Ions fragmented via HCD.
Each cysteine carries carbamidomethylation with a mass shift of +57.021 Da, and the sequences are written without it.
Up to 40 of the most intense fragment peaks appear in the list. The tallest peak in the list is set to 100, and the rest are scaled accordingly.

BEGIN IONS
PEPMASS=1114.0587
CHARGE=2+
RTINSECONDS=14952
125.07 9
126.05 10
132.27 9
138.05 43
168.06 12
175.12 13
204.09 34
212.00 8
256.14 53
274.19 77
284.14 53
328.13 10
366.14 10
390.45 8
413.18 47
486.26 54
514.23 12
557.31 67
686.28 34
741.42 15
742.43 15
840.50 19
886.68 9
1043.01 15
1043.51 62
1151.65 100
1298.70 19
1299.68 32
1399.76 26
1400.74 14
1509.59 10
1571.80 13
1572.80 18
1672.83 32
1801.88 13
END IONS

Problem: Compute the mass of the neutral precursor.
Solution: M = (m/z − 1.00728) × 2 = 2226.103 Da.

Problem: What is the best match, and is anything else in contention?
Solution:
* AAPWETGDTFPDVVAIAPDVR: 0.99

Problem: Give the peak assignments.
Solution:
b2-H2O 125.07
y1 175.12
int PW-CO 256.14
y2 274.19
int PW 284.14
int PWE 413.18
y4 486.26
int PWET 514.23
y5 557.31
int PWETGD 686.28
y7 741.42
y8 840.50
y19^2+ 1043.01
y11 1151.65
y12 1298.70
y13 1399.76
y15 1571.80
y15 isotope 1572.80
y16 1672.83
y17 1801.88

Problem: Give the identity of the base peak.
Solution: The ion observed at m/z 1151.65 is y11. It represents the last 11 residues (PDVVAIAPDVR), charge 1+.

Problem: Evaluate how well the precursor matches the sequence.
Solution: Theory gives m/z 1114.0551; the error is then +3.2 ppm.